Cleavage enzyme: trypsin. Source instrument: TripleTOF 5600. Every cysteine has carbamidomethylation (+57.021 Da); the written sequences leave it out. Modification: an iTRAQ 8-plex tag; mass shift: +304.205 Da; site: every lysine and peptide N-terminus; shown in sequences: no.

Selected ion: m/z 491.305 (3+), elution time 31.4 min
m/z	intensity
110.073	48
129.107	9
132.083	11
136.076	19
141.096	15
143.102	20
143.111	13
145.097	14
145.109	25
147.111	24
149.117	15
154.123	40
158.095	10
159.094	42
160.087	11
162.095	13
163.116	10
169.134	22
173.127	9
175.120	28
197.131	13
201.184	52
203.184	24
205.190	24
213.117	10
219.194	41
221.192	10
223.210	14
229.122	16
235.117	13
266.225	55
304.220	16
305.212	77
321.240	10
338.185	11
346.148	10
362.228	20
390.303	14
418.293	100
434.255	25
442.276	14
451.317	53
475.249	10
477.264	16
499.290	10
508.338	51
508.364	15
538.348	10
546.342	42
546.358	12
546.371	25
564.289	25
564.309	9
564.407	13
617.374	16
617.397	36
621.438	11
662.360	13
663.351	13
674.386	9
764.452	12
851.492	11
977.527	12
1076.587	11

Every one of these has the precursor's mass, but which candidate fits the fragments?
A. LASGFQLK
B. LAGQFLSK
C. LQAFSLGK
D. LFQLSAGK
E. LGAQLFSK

Which one? C, LQAFSLGK. Count of matched b and y ions: 3 for A, 4 for B, 7 for C, 3 for D and 4 for E.

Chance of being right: 0.99
Matched peaks:
305.212	whole tag
390.303	a1
418.293	b1
451.317	y1
508.338	y2
546.358	b2
617.397	b3
764.452	b4
851.492	b5